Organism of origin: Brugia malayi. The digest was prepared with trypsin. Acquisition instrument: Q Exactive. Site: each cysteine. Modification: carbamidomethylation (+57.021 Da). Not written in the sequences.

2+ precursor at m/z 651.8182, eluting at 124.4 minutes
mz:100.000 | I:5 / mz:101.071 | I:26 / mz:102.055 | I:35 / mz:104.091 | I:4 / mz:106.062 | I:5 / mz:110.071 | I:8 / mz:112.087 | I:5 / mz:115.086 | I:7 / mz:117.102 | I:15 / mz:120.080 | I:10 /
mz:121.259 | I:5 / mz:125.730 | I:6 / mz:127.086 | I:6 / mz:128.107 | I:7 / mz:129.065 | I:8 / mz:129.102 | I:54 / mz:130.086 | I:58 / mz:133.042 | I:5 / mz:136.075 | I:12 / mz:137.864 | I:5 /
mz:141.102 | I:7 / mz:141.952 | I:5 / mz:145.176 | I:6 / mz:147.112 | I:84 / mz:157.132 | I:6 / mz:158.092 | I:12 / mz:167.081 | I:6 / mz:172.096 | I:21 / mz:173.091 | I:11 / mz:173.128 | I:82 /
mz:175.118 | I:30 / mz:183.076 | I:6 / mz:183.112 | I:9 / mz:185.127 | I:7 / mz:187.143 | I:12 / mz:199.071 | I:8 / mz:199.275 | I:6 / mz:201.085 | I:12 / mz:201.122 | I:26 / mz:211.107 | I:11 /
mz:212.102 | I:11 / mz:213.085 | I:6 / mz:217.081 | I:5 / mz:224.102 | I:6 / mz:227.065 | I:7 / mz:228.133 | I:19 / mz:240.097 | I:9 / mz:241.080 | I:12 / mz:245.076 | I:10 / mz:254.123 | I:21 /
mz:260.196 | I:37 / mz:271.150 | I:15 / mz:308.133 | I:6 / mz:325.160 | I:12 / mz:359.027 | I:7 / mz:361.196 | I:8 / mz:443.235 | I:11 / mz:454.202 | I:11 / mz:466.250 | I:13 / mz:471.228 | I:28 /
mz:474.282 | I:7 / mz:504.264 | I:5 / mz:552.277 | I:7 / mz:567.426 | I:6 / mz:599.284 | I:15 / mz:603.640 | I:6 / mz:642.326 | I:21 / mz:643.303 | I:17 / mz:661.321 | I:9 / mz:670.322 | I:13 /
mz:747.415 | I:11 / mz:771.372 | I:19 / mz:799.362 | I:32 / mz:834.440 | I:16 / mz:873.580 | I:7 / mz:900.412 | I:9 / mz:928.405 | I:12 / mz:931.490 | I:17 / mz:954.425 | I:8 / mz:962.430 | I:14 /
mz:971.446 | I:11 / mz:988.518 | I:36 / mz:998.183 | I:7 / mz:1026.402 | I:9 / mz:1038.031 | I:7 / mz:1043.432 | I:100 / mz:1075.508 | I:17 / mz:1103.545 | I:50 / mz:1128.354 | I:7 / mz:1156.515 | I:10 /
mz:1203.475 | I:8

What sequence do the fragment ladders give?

The precursor m/z of 651.8182 at charge 2+ translates to a neutral mass of 1301.622 Da.

Reading the y ions from the C-terminus, with water plus a proton (19.018) as the start:
y1 147.112: +128.094 = K
y2 260.196: +113.084 = L/I
y4 504.264: +244.068 = a gap (could be D + E, in either order)
From the last y ion to the intact peptide (MH+): 798.37 = a gap, left open

b ladder, read from the N-terminal end, beginning with a proton (1.007):
b2 271.150: +270.143 = a gap (could be N + R, in either order)
b4 471.228: +200.078 = a gap (could be A + E, in either order)
b5 599.284: +128.056 = Q
b6 670.322: +71.038 = A
b7 799.362: +129.040 = E
b8 928.405: +129.043 = E
b9 1043.432: +115.027 = D
b10 1156.515: +113.083 = L/I
The last b ion falls 128.10 short of MH+ minus water, which corresponds to K

These steps get as far as <270.143><200.078>QAEEDLK, leaving the gaps open. Leu and Ile weigh the same, so both are written L.

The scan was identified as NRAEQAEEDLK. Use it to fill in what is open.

NR weighs 270.144, for the gap of 270.143.
AE weighs 200.080, for the gap of 200.078.
Peptide mass: 1301.621 Da (calculated).

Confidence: 99%
Assignments:
ion	m/z
Imm-Q	101.071
Imm-E	102.055
Imm-R-NH3	112.087
y1-H2O	129.102
y1-NH3	130.086
y1	147.112
b2-NH3	254.123
y2	260.196
b2	271.150
b3-NH3	325.160
a4	443.235
b4-NH3	454.202
b4	471.228
y4	504.264
b5	599.284
a6	642.326
parent-NH3^2	643.303
b6	670.322
a7	771.372
b7	799.362
a8	900.412
b8	928.405
b9-NH3	1026.402
b9	1043.432
b10	1156.515